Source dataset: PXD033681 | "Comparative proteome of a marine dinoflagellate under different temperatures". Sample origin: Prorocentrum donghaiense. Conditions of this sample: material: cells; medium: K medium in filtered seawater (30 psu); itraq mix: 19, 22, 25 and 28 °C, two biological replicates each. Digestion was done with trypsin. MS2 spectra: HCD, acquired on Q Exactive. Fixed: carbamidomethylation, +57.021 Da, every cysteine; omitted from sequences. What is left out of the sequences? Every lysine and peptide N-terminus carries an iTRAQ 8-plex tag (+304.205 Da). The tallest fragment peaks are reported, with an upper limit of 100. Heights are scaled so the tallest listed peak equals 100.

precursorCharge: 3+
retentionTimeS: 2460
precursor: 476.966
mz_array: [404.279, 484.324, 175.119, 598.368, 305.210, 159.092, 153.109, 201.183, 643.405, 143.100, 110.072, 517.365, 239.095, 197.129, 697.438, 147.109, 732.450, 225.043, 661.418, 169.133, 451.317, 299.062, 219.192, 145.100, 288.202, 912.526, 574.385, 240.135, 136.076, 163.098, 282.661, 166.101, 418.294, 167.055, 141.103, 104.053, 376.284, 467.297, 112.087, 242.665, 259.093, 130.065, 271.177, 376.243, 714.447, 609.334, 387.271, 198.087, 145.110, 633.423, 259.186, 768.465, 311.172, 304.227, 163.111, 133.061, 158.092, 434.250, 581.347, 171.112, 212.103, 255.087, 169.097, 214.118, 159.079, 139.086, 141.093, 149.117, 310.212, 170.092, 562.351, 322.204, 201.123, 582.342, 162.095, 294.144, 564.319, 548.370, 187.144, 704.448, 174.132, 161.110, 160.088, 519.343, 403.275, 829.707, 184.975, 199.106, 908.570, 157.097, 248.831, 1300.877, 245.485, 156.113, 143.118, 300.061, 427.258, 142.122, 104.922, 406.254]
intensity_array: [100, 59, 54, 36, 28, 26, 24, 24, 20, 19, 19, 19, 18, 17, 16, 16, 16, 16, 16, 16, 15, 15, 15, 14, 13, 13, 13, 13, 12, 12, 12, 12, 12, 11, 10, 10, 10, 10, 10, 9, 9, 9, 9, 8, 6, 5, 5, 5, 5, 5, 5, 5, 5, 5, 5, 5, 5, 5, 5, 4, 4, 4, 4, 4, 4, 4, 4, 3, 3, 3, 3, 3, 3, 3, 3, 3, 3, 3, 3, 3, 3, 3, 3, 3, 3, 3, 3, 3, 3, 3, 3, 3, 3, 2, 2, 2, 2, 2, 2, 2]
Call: VLGSAVNPVLR [secure, 99%]
PTMs: only the fixed ones; Molecular formula: C57[13C]7H113N18[15N]O17; Theoretical neutral mass: 1427.8767 Da; Intensity explained: 49%; Backbone bonds with an ion: 10 of 10; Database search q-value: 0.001; Observed mass: 1427.876 Da
Annotated peaks: 112.087 [imm(R-17)], 143.118 [LG-28 internal], 158.092 [y(1)-17], 169.133 [PV-28 internal], 171.112 [LG internal], 175.119 [y(1)], 197.129 [PV internal], 212.103 [NP internal], 214.118 [VN internal], 242.665 [y(4)(2+)], 271.177 [y(2)-17], 288.202 [y(2)], 310.212 [PVL internal], 311.172 [VNP internal], 376.284 [a(1)], 387.271 [y(3)], 404.279 [b(1)], 467.297 [y(4)-17], 484.324 [y(4)], 517.365 [b(2)], 574.385 [b(3)], 598.368 [y(5)], 633.423 [a(4)], 643.405 [b(4)-18], 661.418 [b(4)], 697.438 [y(6)], 714.447 [b(5)-18], 732.450 [b(5)], 768.465 [y(7)], 912.526 [y(9)]